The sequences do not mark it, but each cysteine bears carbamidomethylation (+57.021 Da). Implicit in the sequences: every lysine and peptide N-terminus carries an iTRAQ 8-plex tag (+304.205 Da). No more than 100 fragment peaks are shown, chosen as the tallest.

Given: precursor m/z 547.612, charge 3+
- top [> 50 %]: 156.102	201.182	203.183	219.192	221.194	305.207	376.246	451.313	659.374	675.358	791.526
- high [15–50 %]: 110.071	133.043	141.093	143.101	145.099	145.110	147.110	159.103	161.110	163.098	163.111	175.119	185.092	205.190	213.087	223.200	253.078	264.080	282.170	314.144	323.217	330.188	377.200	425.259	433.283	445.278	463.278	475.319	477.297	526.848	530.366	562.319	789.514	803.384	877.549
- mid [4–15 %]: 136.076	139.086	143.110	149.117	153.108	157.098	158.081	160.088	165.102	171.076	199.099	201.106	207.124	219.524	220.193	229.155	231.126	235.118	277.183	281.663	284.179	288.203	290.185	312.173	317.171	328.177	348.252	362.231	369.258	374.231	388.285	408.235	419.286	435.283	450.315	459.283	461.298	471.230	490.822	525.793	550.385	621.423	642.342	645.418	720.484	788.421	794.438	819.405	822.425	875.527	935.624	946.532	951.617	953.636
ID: ASPDFCPHHIR (very strong)
Mods: only the fixed ones
Chemical formula: C65[13C]7H109N22[15N]O19S
Monoisotopic mass: 1639.8196 Da
Explained intensity: 22%
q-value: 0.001
Fragment assignments: imm H (110.071); imm C(cam) (133.043); y1 (175.119); y4++ (281.663); y2 (288.203); y5++ (330.188); a1 (348.252); b1 (376.246); y3-NH3 (408.235); y3 (425.259); a2 (435.283); b2 (463.278); y4 (562.319); y5-NH3 (642.342); y5 (659.374); b4 (675.358); y6 (819.405); b5 (822.425)

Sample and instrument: The material is from Penaeus vannamei. The sample: material: hepatopancreas; treatment: white spot syndrome virus infection; time: 12 h post infection. The digesting enzyme was trypsin. Analysis was carried out on Q Exactive HF.